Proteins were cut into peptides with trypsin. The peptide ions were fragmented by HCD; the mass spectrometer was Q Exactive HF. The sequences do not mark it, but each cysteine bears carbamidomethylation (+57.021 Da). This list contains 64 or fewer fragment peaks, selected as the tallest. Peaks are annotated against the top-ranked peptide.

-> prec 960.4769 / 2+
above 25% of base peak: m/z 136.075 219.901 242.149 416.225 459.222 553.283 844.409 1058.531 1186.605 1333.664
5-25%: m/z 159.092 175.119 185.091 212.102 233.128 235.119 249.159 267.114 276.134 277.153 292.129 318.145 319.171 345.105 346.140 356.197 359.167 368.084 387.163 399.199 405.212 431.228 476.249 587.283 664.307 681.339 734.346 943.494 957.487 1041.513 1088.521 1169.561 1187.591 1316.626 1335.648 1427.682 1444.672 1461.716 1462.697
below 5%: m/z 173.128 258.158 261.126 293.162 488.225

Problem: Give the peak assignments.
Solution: 416.225 is y4; 136.075 is immonium Y; 1333.664 is y11; 1058.531 is y9; 459.222 is b4; 553.283 is y5; 844.409 is y7; 1186.605 is y10; 242.149 is int. LQ; 957.487 is y8; 431.228 is a4; 681.339 is y6; 346.140 is b3; 587.283 is b5; 734.346 is b6; 1461.716 is y12; 175.119 is y1; 1169.561 is y10-NH3; 319.171 is y3; 318.145 is a3; 249.159 is int. YL-CO; 405.212 is int. YLQ; 399.199 is y4-NH3; 276.134 is int. QF; 1316.626 is y11-NH3; 235.119 is int. HP; 277.153 is int. YL; 476.249 is int. AYLQ; 664.307 is y6-NH3; 185.091 is int. PS; 292.129 is int. YQ; 1041.513 is y9-NH3

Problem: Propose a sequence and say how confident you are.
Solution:
#1 [-17.0265]-QAYLQFQTLYQHPSGR [high]

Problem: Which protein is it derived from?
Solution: Protein transport protein SEC23 (pfsec23, Q8IB60), residues 469 to 484.

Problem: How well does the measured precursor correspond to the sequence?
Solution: Calculated m/z: 960.4736; error: +3.5 ppm.